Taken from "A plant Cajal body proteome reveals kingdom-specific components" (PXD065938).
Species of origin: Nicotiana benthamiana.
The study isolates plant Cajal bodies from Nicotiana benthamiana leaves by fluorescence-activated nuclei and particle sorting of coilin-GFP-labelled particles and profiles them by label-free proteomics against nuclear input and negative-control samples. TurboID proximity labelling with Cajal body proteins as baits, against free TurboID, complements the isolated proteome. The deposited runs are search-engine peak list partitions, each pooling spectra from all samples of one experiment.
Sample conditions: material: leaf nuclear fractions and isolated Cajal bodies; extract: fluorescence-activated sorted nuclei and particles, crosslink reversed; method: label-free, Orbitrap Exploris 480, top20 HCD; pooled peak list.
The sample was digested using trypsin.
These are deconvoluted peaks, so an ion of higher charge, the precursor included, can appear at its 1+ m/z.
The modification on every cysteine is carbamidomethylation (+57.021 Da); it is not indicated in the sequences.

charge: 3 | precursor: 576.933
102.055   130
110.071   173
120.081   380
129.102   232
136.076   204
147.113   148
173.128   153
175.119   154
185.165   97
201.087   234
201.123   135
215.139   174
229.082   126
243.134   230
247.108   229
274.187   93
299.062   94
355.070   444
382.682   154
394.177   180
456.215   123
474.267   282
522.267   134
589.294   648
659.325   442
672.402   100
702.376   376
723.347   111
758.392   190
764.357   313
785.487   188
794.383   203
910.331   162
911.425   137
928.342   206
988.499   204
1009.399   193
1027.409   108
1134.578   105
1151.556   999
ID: DGETHWDSVIDAEVR - 90%
Formula: C73H109N21O28
Intensity explained: 28%
Bond coverage: 6 of 14
Observed mass: 1727.777 Da
Peak identities:
| m/z | ion |
|---|---|
| 589.294 | y5 |
| 702.376 | y6 |
| 474.267 | y4 |
| 928.342 | b8 |
| 1009.399 | b9-H2O |
| 110.071 | immonium H |
| 910.331 | b8-H2O |
| 175.119 | y1 |
| 102.055 | immonium E |
| 1027.409 | b9 |
| 274.187 | y2 |